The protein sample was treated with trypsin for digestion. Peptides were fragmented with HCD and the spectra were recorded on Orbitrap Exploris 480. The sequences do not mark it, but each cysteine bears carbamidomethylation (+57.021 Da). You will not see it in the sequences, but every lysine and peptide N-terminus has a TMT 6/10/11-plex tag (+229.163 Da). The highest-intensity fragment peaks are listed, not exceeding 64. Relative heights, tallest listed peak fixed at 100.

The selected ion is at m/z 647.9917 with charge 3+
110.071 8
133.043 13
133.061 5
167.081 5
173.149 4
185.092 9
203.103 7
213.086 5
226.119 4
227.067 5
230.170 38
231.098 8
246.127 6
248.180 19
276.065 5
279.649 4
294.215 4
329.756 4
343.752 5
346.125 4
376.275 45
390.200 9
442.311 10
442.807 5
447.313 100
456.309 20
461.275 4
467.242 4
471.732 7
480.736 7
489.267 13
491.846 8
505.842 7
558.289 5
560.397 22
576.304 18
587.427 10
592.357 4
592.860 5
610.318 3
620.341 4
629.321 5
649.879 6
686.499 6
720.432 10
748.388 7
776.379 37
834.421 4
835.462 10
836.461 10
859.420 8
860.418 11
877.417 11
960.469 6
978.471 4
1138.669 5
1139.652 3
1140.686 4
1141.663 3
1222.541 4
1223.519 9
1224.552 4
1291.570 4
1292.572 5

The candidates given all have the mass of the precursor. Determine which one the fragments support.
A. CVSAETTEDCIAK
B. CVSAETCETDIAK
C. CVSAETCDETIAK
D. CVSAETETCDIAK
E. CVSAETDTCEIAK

Selected: A, CVSAETTEDCIAK.

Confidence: 99%
Identified fragments: 447.313 -> y2 | 376.275 -> y1 | 230.170 -> whole tag | 776.379 -> b5 | 560.397 -> y3 | 576.304 -> b3 | 133.043 -> immonium C(cam) | 489.267 -> b2 | 877.417 -> b6 | 836.461 -> y5+i | 835.462 -> y5 | 720.432 -> y4 | 390.200 -> b1 | 185.092 -> internal-TT-H2O | 231.098 -> internal-ET | 859.420 -> b6-H2O | 203.103 -> internal-TT | 748.388 -> a5 | 960.469 -> b7-H2O | 276.065 -> internal-DC | 558.289 -> b3-H2O | 213.086 -> internal-ET-H2O | 629.321 -> b4-H2O | 978.471 -> b7 | 1222.541 -> b9 | 461.275 -> a2 | 346.125 -> internal-TED